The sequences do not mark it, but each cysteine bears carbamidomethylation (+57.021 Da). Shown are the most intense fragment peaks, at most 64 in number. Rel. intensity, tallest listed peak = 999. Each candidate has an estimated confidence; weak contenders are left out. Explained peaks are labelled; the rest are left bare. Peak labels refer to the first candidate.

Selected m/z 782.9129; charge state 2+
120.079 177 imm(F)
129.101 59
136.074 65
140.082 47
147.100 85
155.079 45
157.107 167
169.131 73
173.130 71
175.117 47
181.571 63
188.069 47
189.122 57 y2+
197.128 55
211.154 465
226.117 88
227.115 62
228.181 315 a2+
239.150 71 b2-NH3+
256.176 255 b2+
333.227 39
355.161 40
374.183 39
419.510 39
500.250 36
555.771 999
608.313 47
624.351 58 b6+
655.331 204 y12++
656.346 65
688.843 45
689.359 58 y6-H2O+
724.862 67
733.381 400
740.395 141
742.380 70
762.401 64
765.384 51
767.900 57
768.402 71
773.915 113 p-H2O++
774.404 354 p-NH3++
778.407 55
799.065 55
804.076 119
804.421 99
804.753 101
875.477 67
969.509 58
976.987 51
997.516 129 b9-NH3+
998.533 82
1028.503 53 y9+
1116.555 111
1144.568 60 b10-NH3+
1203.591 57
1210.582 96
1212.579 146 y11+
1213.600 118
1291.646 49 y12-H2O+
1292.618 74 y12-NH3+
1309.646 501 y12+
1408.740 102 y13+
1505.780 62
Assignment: RVPPSSFSRFSQAV (very likely, 90%)
PTMs: none | Chemical formula: C70H109N21O20 | Monoisotopic mass: 1563.8158 Da | Precursor mass error: -2.9 ppm

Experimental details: This sample is of Homo sapiens origin. Sample preparation did not include digestion with a protease. Recorded with HCD fragmentation (instrument: Orbitrap Eclipse).